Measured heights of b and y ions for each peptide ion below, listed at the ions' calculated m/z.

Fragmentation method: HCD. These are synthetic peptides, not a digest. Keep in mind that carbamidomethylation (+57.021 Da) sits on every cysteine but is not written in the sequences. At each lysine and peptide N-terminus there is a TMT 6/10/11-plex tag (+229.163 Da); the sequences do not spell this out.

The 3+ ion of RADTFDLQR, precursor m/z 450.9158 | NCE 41
175.119:64.99 <y1>
193.639:29.00 <b1(2+)>
208.634:1.00 <y3(2+)>
229.158:4.00 <b2(2+)>
286.671:100.00 <b3(2+)>
303.178:15.00 <y2>
337.195:11.00 <b4(2+)>
386.271:3.00 <b1>
410.729:9.00 <b5(2+)>
416.262:58.01 <y3>
457.308:4.00 <b2>
468.243:74.02 <b6(2+)>
524.785:2.00 <b7(2+)>
531.289:30.00 <y4>
572.335:8.00 <b3>
588.814:1.00 <b8(2+)>
673.383:2.00 <b4>
678.357:10.00 <y5>
779.405:12.00 <y6>
820.451:2.00 <b5>
894.432:2.00 <y7>
935.478:9.00 <b6>
965.469:3.00 <y8>

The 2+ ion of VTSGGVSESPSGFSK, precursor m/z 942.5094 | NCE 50
329.239:100.00 <b1>
376.276:29.00 <y1>
430.286:41.99 <b2>
463.308:25.00 <y2>
517.318:23.00 <b3>
574.340:34.01 <b4>
610.376:6.00 <y3>
631.361:66.99 <b5>
667.398:7.00 <y4>
730.430:16.00 <b6>
754.430:5.00 <y5>
817.462:13.00 <b7>
851.482:6.00 <y6>
938.514:2.00 <y7>
946.504:5.00 <b8>

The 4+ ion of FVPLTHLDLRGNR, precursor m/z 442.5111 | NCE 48
175.119:13.00 <y1>
251.646:2.00 <y4(2+)>
289.162:2.00 <y2>
308.188:32.01 <y5(2+)>
346.183:14.00 <y3>
365.701:2.00 <y6(2+)>
377.239:100.00 <b1>
422.243:3.00 <y7(2+)>
476.307:75.98 <b2>
490.773:4.00 <y8(2+)>
541.297:1.00 <y9(2+)>
573.360:4.00 <b3>
615.369:1.00 <y5>
686.444:3.00 <b4>

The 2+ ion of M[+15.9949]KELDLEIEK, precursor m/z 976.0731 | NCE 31
376.276:5.00 <y1>
505.318:2.00 <y2>
618.402:2.00 <y3>
747.445:2.00 <y4>
860.529:5.00 <y5>
975.556:75.98 <y6>
976.590:100.00 <b4>
1088.640:2.00 <y7>
1091.617:3.00 <b5>
1217.683:1.00 <y8>
1333.744:1.00 <b7>
1575.870:1.00 <b9>

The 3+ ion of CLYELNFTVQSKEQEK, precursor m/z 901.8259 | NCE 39
376.276:100.00 <y1>
390.201:83.94 <b1>
503.285:53.56 <b2>
505.318:25.00 <y2>
603.858:21.42 <y6(2+)>
633.377:21.42 <y3>
666.348:48.22 <b3>
667.888:21.42 <y7(2+)>
717.422:17.86 <y8(2+)>
762.419:26.78 <y4>
767.946:8.93 <y9(2+)>
795.391:76.81 <b4>
841.480:10.71 <y10(2+)>
908.475:42.85 <b5>
955.043:8.93 <y12(2+)>
1022.518:35.72 <b6>
1169.586:10.71 <b7>
1206.709:10.71 <y6>
1334.768:10.71 <y7>